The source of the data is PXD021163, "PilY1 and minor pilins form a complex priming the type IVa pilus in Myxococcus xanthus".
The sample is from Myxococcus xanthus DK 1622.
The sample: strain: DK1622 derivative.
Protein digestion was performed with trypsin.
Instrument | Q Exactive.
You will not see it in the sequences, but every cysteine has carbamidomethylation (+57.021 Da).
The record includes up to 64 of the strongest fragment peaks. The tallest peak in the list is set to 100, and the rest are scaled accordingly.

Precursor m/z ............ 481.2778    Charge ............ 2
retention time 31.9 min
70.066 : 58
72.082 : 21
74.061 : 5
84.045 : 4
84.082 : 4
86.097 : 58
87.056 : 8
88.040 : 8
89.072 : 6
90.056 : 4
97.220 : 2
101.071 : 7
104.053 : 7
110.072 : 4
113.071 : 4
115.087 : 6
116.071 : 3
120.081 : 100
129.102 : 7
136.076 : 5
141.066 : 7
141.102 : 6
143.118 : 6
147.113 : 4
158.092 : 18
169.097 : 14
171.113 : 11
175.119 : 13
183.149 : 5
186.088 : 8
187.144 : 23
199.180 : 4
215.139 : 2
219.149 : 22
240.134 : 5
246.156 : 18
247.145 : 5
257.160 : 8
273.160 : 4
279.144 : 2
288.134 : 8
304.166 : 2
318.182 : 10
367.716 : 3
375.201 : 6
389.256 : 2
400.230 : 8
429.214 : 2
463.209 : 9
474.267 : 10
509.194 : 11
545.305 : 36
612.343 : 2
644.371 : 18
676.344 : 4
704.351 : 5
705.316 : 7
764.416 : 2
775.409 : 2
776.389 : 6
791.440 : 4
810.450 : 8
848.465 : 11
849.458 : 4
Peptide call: LGFVAVEAR (99%)
Formula: C44H72N12O12
Calculated monoisotopic mass: 960.5393 Da
Matched intensity: 55%
Bond coverage: 8 of 8
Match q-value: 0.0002
Protein: Alpha-2-macroglobulin (MXAN_2974, Q1D840)
Measured neutral mass: 960.541 Da
Residues whose order the peaks leave open: none
Labelled peaks:
72.082 → V immonium
84.045 → E-H2O immonium
86.097 → L/I immonium
120.081 → F immonium
143.118 → a2
158.092 → y1-NH3
171.113 → b2
175.119 → y1
219.149 → int FV-CO
246.156 → y2
247.145 → int FV
304.166 → int GFV
318.182 → b3
375.201 → y3
474.267 → y4
545.305 → y5
644.371 → y6
791.440 → y7
848.465 → y8